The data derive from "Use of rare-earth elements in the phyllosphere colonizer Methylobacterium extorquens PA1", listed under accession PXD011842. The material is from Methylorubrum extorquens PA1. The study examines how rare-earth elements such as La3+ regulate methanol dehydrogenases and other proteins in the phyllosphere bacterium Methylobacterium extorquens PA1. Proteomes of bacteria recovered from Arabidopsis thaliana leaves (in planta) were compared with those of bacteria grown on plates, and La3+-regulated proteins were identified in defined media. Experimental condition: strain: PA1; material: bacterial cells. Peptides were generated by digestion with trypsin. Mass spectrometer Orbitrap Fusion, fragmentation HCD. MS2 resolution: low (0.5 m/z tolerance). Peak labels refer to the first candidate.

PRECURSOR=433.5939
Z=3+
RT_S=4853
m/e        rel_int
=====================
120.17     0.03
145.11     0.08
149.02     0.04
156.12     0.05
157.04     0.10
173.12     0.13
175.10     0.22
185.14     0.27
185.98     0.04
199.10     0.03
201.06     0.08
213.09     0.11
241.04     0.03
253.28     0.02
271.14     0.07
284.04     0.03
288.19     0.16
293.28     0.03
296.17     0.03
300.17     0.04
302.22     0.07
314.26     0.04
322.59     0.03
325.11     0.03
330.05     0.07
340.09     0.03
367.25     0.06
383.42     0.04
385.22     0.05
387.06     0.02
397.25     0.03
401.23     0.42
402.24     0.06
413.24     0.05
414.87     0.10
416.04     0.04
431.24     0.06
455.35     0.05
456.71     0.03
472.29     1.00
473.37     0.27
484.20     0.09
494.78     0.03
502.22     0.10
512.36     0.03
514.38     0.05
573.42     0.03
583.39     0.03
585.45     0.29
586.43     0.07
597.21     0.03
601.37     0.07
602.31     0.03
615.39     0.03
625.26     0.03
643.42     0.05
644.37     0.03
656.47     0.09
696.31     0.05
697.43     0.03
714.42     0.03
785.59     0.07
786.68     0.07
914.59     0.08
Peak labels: y1 at 175.10 | y2 at 288.19 | y3 at 401.23 | y3^2 at 201.06 | y4 at 472.29 | y5 at 585.45 | y6 at 656.47 | y7 at 785.59 | y8 at 914.59 | b2 at 213.09 | b3 at 314.26 | b4 at 385.22 | b5 at 514.38 | b6 at 643.42 | b7 at 714.42 | y1-H2O at 157.04 | y2-NH3 at 271.14 | y9-H2O^2 at 484.20 | b3-H2O at 296.17 | b4-H2O at 367.25 | b7-H2O at 696.31 | a2 at 185.14 | y3 iso1 at 402.24 | y4 iso1 at 473.37 | y5 iso1 at 586.43
Putative peptide: VITAEEAIALIR, 99%
Modifications: none; Formula: C58H103N15O18; Precursor error: -0.5 ppm; Intensity explained: 69%; Bond coverage: 10 of 11; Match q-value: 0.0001; Measured neutral mass: 1297.760 Da